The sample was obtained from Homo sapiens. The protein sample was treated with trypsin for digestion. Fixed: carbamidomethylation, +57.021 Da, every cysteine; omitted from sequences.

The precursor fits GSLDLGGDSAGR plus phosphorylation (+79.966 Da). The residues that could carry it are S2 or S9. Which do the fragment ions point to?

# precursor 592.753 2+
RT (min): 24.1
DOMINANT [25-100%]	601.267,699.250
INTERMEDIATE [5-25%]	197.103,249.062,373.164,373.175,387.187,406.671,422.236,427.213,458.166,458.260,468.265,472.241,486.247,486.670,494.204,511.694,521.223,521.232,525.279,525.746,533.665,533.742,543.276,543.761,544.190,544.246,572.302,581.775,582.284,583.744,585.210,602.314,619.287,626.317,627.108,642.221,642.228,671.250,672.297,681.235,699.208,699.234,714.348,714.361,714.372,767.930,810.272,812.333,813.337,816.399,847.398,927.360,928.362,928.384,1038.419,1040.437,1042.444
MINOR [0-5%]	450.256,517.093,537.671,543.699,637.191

The modification is assigned to S9: GSLDLGGDS[Phospho]AGR. Looking at b4 at 373.175, y7 at 699.250 and y8 at 812.333, the match is with S9, not with S2.

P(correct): 99%
Peak assignments: 699.250 -> y7, 601.267 -> y7-H3PO4, 458.260 -> a5, 373.175 -> b4, 714.348 -> y8-H3PO4, 812.333 -> y8, 544.246 -> y6-H3PO4, 585.210 -> y5, 486.247 -> b5, 582.284 -> b7-H2O, 583.744 -> precursor-H2O++, 681.235 -> y7-H2O, 543.761 -> precursor-H3PO4++, 406.671 -> y8++, 927.360 -> y9, 1040.437 -> y10, 543.276 -> b6, 642.221 -> y6